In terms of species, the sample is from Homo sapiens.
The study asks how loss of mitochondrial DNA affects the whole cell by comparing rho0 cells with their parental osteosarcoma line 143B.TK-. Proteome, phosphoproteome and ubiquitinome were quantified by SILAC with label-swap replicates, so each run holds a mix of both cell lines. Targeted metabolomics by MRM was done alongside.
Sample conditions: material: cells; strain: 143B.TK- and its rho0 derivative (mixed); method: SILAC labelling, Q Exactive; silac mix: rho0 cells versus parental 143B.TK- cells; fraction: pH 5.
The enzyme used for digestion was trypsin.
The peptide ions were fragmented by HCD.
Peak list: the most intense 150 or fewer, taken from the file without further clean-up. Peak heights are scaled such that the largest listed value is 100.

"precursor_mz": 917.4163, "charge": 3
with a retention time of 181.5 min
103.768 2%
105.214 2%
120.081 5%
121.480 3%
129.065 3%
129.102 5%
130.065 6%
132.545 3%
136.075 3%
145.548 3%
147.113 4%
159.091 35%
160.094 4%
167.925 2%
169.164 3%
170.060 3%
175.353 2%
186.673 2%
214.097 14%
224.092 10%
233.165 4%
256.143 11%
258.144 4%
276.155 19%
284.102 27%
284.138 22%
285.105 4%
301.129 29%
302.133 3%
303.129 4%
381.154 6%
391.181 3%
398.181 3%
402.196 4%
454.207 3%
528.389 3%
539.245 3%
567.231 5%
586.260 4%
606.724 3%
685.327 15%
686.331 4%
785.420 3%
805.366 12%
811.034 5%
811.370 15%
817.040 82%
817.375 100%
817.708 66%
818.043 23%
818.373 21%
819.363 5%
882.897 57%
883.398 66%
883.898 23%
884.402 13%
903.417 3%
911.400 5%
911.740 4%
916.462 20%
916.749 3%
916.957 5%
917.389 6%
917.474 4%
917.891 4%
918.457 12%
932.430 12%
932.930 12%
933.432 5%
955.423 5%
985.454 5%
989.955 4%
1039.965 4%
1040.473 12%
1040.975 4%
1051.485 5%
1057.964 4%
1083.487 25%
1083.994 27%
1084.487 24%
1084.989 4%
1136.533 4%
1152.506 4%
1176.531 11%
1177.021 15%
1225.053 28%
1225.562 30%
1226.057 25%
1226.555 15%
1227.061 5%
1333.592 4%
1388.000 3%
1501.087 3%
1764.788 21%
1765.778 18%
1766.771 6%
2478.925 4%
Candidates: {"WNPWSTNVPYATFTEHPMAGADEK with an M+1 precursor": "90%"}
Formula: C125H173N31O38S | Bonds covered: 10 of 23 | Organism: Homo sapiens | Measured neutral mass: 2749.227 Da (M+1 peak) | Residues the ladder does not order: W1-N2, T6-N7, P9-E15, H16-A21
Peak identities: 120.081: Imm-F | 129.065: internal-AG | 129.102: y1-H2O | 136.075: Imm-Y | 147.113: y1 | 159.091: Imm-W | 160.094: Imm-W 13C | 256.143: internal-PW-CO | 258.144: y2-H2O | 276.155: y2 | 284.102: b2-NH3 | 284.138: internal-PW | 285.105: b2-NH3 13C | 301.129: b2 | 302.133: b2 13C | 303.129: internal-STN | 381.154: b3-NH3 | 391.181: y3 | 398.181: b3 | 402.196: internal-STNV | 567.231: b4-NH3 | 586.260: internal-PWSTN | 685.327: internal-PWSTNV | 686.331: internal-PWSTNV 13C | 817.040: y22+++ | 817.375: y22+++ 13C | 817.708: y22+++ 13C2 | 818.043: y22+++ 13C3 | 882.897: y16++ | 883.398: y16++ 13C | 883.898: y16++ 13C2 | 884.402: y16++ 13C3 | 911.400: precursor-NH3+++ | 911.740: precursor-NH3+++ 13C | 932.430: y17++ | 932.930: y17++ 13C | 933.432: y17++ 13C2 | 955.423: y9 | 985.454: b8 | 1039.965: y19++ | 1040.473: y19++ 13C | 1040.975: y19++ 13C2 | 1083.487: y20++ | 1083.994: y20++ 13C | 1084.487: y20++ 13C2 | 1084.989: y20++ 13C3 | 1176.531: y21++ | 1225.053: y22++ | 1225.562: y22++ 13C | 1226.057: y22++ 13C2 | 1226.555: y22++ 13C3 | 1764.788: y16 | 1765.778: y16 13C | 1766.771: y16 13C2